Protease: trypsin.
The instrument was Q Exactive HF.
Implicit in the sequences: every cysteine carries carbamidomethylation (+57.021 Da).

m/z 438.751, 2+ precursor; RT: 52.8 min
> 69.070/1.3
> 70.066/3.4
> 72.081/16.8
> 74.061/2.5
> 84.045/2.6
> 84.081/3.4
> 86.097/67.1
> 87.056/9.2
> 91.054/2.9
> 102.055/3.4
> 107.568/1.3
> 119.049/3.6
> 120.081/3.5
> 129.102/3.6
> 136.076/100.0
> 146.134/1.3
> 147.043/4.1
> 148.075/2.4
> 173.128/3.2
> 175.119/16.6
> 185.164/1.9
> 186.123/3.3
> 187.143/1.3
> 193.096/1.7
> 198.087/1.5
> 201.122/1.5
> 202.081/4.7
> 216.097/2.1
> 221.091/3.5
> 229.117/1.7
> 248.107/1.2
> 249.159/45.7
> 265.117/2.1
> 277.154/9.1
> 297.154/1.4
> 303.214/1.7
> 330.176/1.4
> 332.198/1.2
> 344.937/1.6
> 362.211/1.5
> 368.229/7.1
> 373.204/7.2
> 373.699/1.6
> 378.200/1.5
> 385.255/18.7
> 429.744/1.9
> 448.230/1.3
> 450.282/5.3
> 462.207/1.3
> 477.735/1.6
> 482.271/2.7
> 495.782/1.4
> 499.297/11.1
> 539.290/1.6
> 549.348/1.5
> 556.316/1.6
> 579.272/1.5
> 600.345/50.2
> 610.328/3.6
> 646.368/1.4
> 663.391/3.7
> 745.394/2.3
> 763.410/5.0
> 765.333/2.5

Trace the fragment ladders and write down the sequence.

In neutral form, the 2+ precursor at m/z 438.751 has a mass of 875.487 Da.

From a start of water plus a proton (19.018), the y ions read from the C-terminal end:
y1 175.119: +156.101 = R
y3 385.255: +210.136 = possibly L/I + P (order not shown)
y4 499.297: +114.042 = N
y5 600.345: +101.048 = T
y6 763.410: +163.065 = Y
Spacing between the final y ion and MH+: 113.08 = L/I

b series, reading in from the N-terminus, initial value a proton (1.007):
b2 277.154: +276.147 = possibly L/I + Y (order not shown)
b3 378.200: +101.046 = T

Reading, N- to C-terminus: LYTN[gap 210.136]R (unresolved stretches are given as masses). Read L as L or I.

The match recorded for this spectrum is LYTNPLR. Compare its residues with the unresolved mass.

- PL: calculated 210.137, observed 210.136
Whole peptide: calculated 875.487 Da, measured 875.487.

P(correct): 0.99
Fragment ions:
mz,ion
136.08,immonium Y
86.10,immonium L/I
600.35,y5
249.16,a2
385.26,y3
175.12,y1
499.30,y4
87.06,immonium N
277.15,b2
373.20,y6-H2O++
368.23,y3-NH3
763.41,y6
70.07,immonium P
482.27,y4-NH3
74.06,immonium T
745.39,y6-H2O
265.12,int(YT)
216.10,int(TN)
429.74,precursor-H2O++
198.09,int(TN-H2O)
378.20,b3